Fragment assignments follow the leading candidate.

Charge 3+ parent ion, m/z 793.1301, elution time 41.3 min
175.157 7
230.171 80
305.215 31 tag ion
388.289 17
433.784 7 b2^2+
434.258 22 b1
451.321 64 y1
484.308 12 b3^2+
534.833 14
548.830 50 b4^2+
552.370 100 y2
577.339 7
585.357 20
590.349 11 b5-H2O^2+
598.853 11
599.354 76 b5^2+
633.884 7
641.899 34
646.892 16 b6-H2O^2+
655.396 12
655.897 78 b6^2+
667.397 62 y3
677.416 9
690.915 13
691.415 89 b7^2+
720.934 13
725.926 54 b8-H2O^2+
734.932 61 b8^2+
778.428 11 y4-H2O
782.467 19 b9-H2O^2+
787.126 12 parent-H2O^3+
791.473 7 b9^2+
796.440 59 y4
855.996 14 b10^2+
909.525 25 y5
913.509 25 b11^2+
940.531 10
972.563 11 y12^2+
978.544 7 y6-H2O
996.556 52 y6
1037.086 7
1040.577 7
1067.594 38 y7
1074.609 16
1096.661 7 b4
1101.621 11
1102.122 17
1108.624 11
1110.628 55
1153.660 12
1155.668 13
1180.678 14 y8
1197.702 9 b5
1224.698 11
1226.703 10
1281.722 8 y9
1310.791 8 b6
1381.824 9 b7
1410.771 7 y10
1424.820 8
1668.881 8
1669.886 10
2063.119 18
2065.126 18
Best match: (tmtpro)-EK(tmtpro)TETLASLEDTK(tmtpro) 0.99
Formula: C85[13C]21H180N18[15N]6O35
Monoisotopic mass: 2376.3570 Da
Bonds covered: 12 of 12
Protein match: CAP-Gly domain-containing linker protein 1 (Clip1, Q922J3)
Residues: 1054-1066
Organism: Mus musculus

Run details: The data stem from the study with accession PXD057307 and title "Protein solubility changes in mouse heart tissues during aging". The origin of the sample is Mus musculus. Tissue fractions run on short SDS gels, in-gel trypsin digestion, 18-plex TMT labeling, pooled, basic pH reverse phase fractionation, nano C18 90 min gradient, Q Exactive HF data-dependent acquisition with HCD. Protease used: trypsin. Tandem mass spectra were obtained on Q Exactive HF by means of HCD fragmentation.